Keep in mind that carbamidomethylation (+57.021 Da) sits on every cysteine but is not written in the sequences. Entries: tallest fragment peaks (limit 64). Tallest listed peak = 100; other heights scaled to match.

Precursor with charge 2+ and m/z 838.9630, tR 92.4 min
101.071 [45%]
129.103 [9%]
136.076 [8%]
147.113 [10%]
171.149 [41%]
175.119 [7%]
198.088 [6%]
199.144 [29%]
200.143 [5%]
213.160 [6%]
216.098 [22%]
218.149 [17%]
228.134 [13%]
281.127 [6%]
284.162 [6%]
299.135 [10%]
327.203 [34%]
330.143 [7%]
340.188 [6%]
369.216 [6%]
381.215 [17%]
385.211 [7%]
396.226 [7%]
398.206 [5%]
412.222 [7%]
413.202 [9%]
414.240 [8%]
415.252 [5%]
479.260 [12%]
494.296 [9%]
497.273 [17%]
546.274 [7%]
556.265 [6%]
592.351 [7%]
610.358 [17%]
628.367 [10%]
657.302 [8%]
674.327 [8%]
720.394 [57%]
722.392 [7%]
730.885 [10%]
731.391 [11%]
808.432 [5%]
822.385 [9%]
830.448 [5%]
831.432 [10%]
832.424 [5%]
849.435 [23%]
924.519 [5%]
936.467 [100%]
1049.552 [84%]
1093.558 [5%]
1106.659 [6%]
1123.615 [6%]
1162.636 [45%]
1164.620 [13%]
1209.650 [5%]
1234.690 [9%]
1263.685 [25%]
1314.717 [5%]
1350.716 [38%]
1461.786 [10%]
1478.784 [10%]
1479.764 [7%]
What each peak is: y1 at 147.113, y2 at 218.149, y3 at 381.215, y4 at 494.296, y6 at 720.394, y7 at 849.435, y8 at 936.467, y9 at 1049.552, y10 at 1162.636, y11 at 1263.685, y12 at 1350.716, y13 at 1478.784, b2 at 199.144, b3 at 327.203, b6 at 628.367, y1-H2O at 129.103, y7-H2O at 831.432, y13-H2O²⁺ at 730.885, b4-H2O at 396.226, b5-H2O at 497.273, b6-H2O at 610.358, a2 at 171.149, p-NH3²⁺ at 830.448, int. QS-H2O at 198.088, int. QS at 216.098, int. VQ at 228.134, int. PEL at 340.188, int. STLL at 415.252, immonium Q at 101.071, immonium Y at 136.076, y13-H2O²⁺ iso1 at 731.391
Candidate sequences:
  VVQSTLLSEPELYAK, probability 0.99
Molecular formula: C76H125N17O25 | Monoisotopic mass: 1675.9033 Da | Cleavages seen: 12 of 14 | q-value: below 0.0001

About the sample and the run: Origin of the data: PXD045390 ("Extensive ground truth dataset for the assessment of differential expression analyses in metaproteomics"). Protease for the digest: trypsin. Fragment spectra were generated by HCD and measured on Orbitrap Exploris 480.